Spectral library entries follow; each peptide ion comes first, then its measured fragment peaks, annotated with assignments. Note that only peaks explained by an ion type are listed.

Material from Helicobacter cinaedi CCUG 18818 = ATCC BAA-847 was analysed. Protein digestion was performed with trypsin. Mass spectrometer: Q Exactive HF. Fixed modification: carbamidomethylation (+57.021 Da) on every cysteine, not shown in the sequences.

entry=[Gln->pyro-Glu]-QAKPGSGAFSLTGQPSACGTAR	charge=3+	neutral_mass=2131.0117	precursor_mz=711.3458
|m/z|rel_int|assignment|
|:---|:---|:---|
|101.071|5|Q immonium|
|120.081|23|F immonium|
|159.076|8|internal TG|
|175.119|12|y1|
|185.092|6|internal PS|
|186.088|5|internal GQ|
|201.124|5|internal SL|
|287.135|5|internal TGQ|
|404.225|5|y4|
|410.192|17|y8(2+)|
|448.720|5|b10-H2O(2+)|
|564.257|10|y5|
|564.789|6|b12(2+)|
|635.295|12|y6|
|680.335|10|b8|
|722.323|19|y7|
|801.375|5|y8-H2O|
|819.377|100|y8|
|827.403|10|b9|
|896.422|13|b10-H2O|
|914.432|12|b10|
|987.429|6|y10-NH3|
|1004.456|12|y10|
|1027.510|11|b11|
Match probability: 99%

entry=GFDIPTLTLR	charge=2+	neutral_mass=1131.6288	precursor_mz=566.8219
|m/z|rel_int|assignment|
|:---|:---|:---|
|120.081|12|F immonium|
|171.113|1|internal PT-CO|
|175.118|7|y1|
|177.102|33|a2|
|181.097|1|internal PT-H2O|
|199.107|2|internal PT|
|205.097|22|b2|
|215.138|1|internal TL|
|263.102|4|internal FD|
|288.203|1|y2|
|294.184|3|internal IPT-H2O|
|312.191|1|internal IPT|
|320.124|44|b3|
|350.721|6|y6(2+)|
|372.223|1|y3-NH3|
|389.248|2|y3|
|413.239|2|internal PTLT|
|502.336|3|y4|
|603.382|7|y5|
|682.424|4|y6-H2O|
|683.413|4|y6-NH3|
|700.435|100|y6|
|813.522|7|y7|
|928.544|12|y8|
Match probability: 99%